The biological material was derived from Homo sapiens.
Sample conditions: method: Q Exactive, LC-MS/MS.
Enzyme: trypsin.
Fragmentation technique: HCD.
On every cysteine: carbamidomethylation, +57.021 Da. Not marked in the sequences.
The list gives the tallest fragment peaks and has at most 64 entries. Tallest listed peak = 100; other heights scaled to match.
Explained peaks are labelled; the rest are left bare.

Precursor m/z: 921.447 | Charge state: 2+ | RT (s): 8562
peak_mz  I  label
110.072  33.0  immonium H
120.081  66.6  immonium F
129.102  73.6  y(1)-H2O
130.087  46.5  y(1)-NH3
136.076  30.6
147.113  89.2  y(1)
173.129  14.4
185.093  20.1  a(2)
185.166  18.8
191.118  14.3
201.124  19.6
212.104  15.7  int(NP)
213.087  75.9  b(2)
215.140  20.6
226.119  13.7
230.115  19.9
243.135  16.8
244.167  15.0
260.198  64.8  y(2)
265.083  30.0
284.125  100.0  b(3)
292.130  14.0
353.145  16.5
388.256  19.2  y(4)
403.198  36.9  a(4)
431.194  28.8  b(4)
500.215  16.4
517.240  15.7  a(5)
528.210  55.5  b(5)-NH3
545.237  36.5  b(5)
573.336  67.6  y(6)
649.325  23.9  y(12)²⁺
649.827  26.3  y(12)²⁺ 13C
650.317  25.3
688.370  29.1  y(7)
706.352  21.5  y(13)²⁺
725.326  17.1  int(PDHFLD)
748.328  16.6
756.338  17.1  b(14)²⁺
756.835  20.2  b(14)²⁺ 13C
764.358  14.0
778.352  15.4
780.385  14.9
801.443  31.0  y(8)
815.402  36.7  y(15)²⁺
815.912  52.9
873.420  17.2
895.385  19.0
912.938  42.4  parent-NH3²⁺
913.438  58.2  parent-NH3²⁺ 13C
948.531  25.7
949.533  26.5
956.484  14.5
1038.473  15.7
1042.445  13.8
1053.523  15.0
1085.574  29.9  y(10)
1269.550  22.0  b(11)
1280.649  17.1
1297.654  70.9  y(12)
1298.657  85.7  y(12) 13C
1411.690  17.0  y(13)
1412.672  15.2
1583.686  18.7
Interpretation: PDAFNPDHFLDANGALK
Confidence in the match: very strong, 99%
Theoretical neutral mass: 1840.8744 Da; Intensity explained: 70%; Bond coverage: 12 of 16; Taxon: Homo sapiens